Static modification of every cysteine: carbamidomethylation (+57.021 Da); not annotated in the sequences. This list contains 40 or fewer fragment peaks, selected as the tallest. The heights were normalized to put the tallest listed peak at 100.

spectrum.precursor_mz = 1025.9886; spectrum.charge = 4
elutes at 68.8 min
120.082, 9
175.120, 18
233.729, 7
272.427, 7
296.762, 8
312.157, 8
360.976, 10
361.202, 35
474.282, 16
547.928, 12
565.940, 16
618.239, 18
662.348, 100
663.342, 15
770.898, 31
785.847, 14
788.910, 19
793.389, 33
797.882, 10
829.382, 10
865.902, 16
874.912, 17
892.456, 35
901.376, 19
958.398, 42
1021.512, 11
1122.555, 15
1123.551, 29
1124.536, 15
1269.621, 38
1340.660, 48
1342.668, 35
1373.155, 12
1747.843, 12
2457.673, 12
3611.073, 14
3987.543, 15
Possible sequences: {"EATSNDPWGPPSSLMSEIADLTFNTVAFTEVMGMLWR": "90%"}
Molecular formula: C182H274N44O58S3; Theoretical neutral mass: 4099.9006 Da; Intensity explained: 60%; Source protein: Epsin-3 (EPN3, Q9H201); Precursor neutral mass: 4099.925 Da; Stretches of unproven order: E1-D6, P7-W8, P10-N24, T25-V26, G33-M34
Assigned peaks: 120.082 Imm-F, 175.120 y1, 361.202 y2, 474.282 y3, 618.239 b6, 662.348 y5, 770.898 y13(2+), 793.389 y6, 892.456 y7, 901.376 b8, 958.398 b9, 1021.512 y8, 1122.555 y9, 1269.621 y10, 1340.660 y11

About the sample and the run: Sample: Homo sapiens. For digestion, trypsin was used. Fragmentation: HCD.